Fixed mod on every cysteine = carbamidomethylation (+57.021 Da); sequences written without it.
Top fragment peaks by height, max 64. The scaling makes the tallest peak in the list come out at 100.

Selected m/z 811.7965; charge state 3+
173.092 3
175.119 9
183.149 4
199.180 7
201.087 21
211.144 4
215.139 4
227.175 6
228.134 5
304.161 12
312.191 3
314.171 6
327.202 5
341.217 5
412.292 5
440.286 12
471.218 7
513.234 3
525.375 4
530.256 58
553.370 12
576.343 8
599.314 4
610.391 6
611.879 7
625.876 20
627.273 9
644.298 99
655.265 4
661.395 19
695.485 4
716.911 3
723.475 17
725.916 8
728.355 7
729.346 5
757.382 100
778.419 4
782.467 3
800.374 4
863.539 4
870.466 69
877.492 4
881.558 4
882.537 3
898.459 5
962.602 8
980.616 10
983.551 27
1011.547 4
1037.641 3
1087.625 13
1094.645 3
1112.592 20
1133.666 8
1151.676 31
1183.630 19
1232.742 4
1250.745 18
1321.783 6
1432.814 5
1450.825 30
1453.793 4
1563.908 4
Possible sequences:
1) IGVGLLGLGTVGGGVAEILLNPEER, 0.99
Mods: none
Explained intensity: 81%
Bonds covered: 18 of 24
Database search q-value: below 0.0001
Stretches of unproven order: I1-G4, G9-V11, P22-E23
Peaks accounted for: y6 = 757.382, y5 = 644.298, y7 = 870.466, y4 = 530.256, b14 = 1151.676, b17 = 1450.825, y8 = 983.551, AE internal = 201.087, y9 = 1112.592, y10 = 1183.630, b15 = 1250.745, b8 = 723.475, y2 = 304.161, b5 = 440.286, b6 = 553.370, b11 = 980.616, y1 = 175.119, y5-NH3 = 627.273, b11-H2O = 962.602, b14-H2O = 1133.666, LL-CO internal = 199.180, AEI internal = 314.171, b16 = 1321.783, b7 = 610.391, LL internal = 227.175, LLN internal = 341.217, b17-H2O = 1432.814, LN internal = 228.134, a5 = 412.292, b4 = 327.202, a6 = 525.375, b15-H2O = 1232.742, b10-H2O = 863.539, b18 = 1563.908, b13 = 1094.645, b12 = 1037.641, AE-CO internal = 173.092, y4-NH3 = 513.234

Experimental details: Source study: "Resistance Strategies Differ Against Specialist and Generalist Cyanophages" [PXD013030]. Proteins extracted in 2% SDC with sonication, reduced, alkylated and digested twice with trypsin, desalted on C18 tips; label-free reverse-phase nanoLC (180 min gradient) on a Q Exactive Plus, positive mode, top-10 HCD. The sample was digested using trypsin. Fragmentation = HCD.